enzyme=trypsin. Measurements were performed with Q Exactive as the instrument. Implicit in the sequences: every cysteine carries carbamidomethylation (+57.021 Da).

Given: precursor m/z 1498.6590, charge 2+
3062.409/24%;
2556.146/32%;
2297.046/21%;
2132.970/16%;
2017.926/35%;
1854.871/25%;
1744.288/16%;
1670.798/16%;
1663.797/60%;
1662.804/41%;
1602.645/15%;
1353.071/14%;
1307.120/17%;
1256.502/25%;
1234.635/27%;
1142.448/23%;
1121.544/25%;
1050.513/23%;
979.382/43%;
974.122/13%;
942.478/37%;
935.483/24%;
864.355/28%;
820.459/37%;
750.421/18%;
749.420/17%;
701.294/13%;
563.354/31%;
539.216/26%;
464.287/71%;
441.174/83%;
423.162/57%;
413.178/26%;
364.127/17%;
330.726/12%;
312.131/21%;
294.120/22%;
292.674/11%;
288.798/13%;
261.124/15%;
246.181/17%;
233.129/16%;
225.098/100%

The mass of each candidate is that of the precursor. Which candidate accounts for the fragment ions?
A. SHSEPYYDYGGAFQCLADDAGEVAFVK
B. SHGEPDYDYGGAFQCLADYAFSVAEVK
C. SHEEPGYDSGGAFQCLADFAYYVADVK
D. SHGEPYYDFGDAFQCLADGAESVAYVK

Final answer: A, SHSEPYYDYGGAFQCLADDAGEVAFVK. Matched b and y ions by option: 21 for A, 2 for B, 3 for C and 2 for D.

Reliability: confident
Annotated peaks: 225.098 [b2], 233.129 [internal PY-28], 246.181 [y2], 261.124 [internal PY], 294.120 [b3-18], 312.131 [b3], 413.178 [a4], 423.162 [b4-18], 441.174 [b4], 464.287 [y4], 539.216 [internal PYYD], 563.354 [y5], 701.294 [b6], 749.420 [y7], 820.459 [y8], 864.355 [b7], 935.483 [y9], 979.382 [b8], 1050.513 [y10], 1121.544 [y11], 1142.448 [b9], 1234.635 [y12], 1602.645 [b14], 1854.871 [y18], 2017.926 [y19], 2132.970 [y20], 2556.146 [y23]